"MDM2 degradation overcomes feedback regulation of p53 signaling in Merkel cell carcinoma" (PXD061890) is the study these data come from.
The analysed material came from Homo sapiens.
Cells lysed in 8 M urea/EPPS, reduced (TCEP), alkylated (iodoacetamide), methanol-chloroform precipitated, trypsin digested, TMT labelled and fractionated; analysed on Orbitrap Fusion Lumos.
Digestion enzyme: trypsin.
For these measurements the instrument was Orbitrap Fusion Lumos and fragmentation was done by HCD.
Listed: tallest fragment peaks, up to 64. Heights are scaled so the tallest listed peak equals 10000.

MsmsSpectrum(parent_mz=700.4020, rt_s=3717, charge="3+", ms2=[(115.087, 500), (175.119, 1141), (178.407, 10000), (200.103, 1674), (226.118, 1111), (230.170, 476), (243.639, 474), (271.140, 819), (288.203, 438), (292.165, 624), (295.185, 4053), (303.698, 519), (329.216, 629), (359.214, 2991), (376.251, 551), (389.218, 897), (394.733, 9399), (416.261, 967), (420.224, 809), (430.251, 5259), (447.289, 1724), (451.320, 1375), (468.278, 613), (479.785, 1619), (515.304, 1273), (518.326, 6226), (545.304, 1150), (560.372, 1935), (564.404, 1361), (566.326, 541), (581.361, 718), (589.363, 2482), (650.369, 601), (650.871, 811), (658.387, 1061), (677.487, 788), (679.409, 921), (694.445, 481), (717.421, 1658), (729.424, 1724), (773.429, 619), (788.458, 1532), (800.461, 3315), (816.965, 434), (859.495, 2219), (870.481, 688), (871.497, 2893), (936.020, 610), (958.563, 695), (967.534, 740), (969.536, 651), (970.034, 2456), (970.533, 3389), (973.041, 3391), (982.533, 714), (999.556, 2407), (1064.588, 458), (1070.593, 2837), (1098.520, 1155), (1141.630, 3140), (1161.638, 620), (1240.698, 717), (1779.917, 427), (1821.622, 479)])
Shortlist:
  [+304.2071]-AAAAQAAVAAQAAALEQLR (confident, 99%)
Modifications: a TMTpro tag on the N-terminus | Molecular formula: C84[13C]7H156N26[15N]2O28 | Explained intensity: 37% | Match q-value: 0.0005 | Measured neutral mass: 2098.184 Da | Cleavage: one end was not made by the enzyme | Order taken from the database: none
Fragment assignments:
ion	m/z
y1	175.119
internal AAQ	271.140
y2	288.203
b1	376.251
y3	416.261
b2	447.289
b3	518.326
y4	545.304
b4	589.363
y5	658.387
b5	717.421
y6	729.424
b6	788.458
y7	800.461
b7	859.495
y8	871.497
b8	958.563
y9-17	982.533
y9	999.556
y10	1070.593
y11	1141.630
y12	1240.698